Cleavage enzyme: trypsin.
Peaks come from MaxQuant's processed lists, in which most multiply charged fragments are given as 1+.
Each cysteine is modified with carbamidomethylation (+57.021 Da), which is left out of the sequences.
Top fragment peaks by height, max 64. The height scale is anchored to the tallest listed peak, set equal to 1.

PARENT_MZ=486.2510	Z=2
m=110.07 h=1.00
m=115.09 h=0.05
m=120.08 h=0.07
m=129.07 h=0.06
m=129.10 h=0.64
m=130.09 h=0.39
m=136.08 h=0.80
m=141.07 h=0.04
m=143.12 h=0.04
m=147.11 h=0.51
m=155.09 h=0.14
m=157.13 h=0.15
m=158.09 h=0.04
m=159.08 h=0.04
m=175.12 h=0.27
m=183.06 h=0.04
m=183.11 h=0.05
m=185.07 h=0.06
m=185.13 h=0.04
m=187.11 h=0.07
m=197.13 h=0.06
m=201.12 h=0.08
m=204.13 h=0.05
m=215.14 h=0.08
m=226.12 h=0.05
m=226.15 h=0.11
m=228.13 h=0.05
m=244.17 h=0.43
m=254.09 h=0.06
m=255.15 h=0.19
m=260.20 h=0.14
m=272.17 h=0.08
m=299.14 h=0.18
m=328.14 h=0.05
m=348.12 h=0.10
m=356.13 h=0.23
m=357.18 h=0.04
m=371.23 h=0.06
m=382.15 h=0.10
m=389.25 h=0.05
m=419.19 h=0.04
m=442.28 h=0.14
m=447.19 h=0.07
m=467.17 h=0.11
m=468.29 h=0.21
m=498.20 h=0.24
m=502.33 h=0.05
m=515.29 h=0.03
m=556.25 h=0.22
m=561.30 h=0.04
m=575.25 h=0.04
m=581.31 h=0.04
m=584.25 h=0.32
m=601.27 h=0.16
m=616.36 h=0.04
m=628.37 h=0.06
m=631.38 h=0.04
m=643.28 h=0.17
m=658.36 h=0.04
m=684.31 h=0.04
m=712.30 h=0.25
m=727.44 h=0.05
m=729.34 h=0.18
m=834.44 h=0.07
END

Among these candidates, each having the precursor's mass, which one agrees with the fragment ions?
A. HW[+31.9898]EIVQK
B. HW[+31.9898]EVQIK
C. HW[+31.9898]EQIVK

(B)
Matched ions (b and y): 5 for A, 8 for B and 5 for C.

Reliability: strong
Ions assigned: immonium H 110.07; y1-H2O 129.10; y1 147.11; y4^2+ 244.17; y1-NH3 130.09; b4 584.25; b5 712.30; b2 356.13; a4 556.25; y2 260.20; b3-H2O 467.17; internal W[+31.9898]EV 447.19; y6 834.44; y3-NH3 371.23; a2 328.14; a5 684.31; internal W[+31.9898]EVQ 575.25; internal EVQ 357.18; y5 616.36